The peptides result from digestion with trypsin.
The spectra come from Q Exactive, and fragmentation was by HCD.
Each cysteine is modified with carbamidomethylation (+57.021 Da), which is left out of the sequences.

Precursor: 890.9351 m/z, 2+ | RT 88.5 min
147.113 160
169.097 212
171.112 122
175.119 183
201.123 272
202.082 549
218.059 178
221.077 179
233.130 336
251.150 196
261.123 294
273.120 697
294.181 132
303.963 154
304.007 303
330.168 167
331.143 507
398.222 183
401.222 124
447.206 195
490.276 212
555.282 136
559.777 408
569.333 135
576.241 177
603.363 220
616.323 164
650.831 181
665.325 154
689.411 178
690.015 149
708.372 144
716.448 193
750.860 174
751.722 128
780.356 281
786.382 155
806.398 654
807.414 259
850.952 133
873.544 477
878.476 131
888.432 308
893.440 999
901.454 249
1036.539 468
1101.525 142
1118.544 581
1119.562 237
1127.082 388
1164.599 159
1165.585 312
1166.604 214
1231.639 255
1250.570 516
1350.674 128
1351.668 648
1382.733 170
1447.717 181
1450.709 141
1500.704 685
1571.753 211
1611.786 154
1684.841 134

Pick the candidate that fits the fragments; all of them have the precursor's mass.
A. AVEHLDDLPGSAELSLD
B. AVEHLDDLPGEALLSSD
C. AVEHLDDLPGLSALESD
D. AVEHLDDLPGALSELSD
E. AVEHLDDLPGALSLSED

Answer: D, AVEHLDDLPGALSELSD. The counts of b and y ions that match are 6 for A, 6 for B, 6 for C, 11 for D and 9 for E.

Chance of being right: 99%
Ions assigned:
221.077 → y2
888.432 → y9
171.112 → b2
665.325 → b6
780.356 → b7
893.440 → b8
1118.544 → b11
559.777 → b11 2+
1231.639 → b12
616.323 → b12 2+
1447.717 → b14
650.831 → b13-H2O 2+
330.168 → LSE internal
555.282 → PGALSE internal